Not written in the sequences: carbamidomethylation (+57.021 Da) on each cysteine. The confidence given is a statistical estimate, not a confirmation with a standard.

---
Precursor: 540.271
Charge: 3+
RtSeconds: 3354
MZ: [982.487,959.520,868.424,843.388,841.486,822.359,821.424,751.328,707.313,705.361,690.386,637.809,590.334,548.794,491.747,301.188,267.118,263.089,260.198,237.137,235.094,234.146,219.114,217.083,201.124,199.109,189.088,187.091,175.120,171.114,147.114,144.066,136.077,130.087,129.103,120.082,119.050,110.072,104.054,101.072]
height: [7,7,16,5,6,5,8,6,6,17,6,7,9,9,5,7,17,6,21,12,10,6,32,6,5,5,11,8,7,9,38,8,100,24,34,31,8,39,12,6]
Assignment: YMEVHGQQSALDLK (good)
Chemical formula: C70H111N19O23S
Monoisotopic mass: 1617.7821 Da
Bond coverage: 4 of 13
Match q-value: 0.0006
Precursor neutral mass: 1617.791 Da
Fragment annotation: 136.077 imm Y; 110.072 imm H; 147.114 y1; 129.103 y1-H2O; 130.087 y1-NH3; 260.198 y2; 267.118 a2; 104.054 imm M; 237.137 internal VH; 548.794 y10++; 959.520 y9; 101.072 imm Q

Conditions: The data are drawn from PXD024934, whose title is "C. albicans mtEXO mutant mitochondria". Origin (species): Candida albicans. Sample details: material: isolated mitochondria; extract: FASP trypsin digest. The protease used was trypsin. Spectra were acquired by HCD fragmentation; the instrument was LTQ Orbitrap Elite.